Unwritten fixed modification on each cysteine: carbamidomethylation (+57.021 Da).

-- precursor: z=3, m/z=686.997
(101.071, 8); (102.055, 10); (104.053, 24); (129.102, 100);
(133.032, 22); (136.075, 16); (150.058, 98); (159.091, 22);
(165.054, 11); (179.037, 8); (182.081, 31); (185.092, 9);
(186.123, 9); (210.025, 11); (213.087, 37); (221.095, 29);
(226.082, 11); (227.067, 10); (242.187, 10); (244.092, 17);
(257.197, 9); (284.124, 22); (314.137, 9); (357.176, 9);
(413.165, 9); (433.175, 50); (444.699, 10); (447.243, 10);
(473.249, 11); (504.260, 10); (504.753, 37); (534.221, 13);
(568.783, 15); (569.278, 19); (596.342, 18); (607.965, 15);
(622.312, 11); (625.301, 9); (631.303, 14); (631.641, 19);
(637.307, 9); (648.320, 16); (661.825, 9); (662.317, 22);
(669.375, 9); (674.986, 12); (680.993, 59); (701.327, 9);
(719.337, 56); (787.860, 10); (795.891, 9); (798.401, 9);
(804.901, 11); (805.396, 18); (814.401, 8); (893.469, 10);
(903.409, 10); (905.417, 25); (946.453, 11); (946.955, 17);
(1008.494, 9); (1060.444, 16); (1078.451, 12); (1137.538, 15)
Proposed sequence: QDIKKPAEDEWGKTPDAM
Estimated probability: 0.99
Modified residues: none
Elemental formula: C89H139N23O31S
Monoisotopic mass: 2057.9728 Da
Matched intensity: 69%
Cleavages seen: 10 of 17
Source protein: Ferritin light chain (FTL, P02792)
Species: Homo sapiens
Ion assignments: a1 = 101.071, imm(E) = 102.055, imm(M) = 104.053, y1 = 150.058, imm(W) = 159.091, internal PD-CO = 185.092, internal GK = 186.123, internal PD = 213.087, y2 = 221.095, b2-H2O = 226.082, b2-NH3 = 227.067, internal IK = 242.187, b2 = 244.092, internal KK = 257.197, internal PDA = 284.124, internal TPD = 314.137, b3 = 357.176, internal PAED = 413.165, y4 = 433.175, y8-NH3(2+) = 444.699, b8-NH3(2+) = 447.243, internal WGKT = 473.249, b9-H2O(2+) = 504.260, b9-NH3(2+) = 504.753, y5 = 534.221, b10-H2O(2+) = 568.783, b10-NH3(2+) = 569.278, b5-NH3 = 596.342, b11-H2O(2+) = 661.825, y6 = 662.317, p-H2O(3+) = 680.993, y7-H2O = 701.327, y7 = 719.337, y14(2+) = 787.860, b14-H2O(2+) = 804.901, b14-NH3(2+) = 805.396, b8-NH3 = 893.469, y8 = 905.417, b17-H2O(2+) = 946.453, b17-NH3(2+) = 946.955, b9-NH3 = 1008.494, b10-NH3 = 1137.538

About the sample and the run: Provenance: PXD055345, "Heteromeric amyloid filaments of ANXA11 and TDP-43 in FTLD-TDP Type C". The sample is from Homo sapiens. Experimental condition: material: prefrontal cortex, sarkosyl-insoluble filament extract; clinical group: FTLD-TDP type C; extract: sarkosyl-insoluble, chymotrypsin digest; fraction: 1. Enzyme used for proteolysis: chymotrypsin. The fragmentation method was HCD, and the measurements were made on Q Exactive Plus.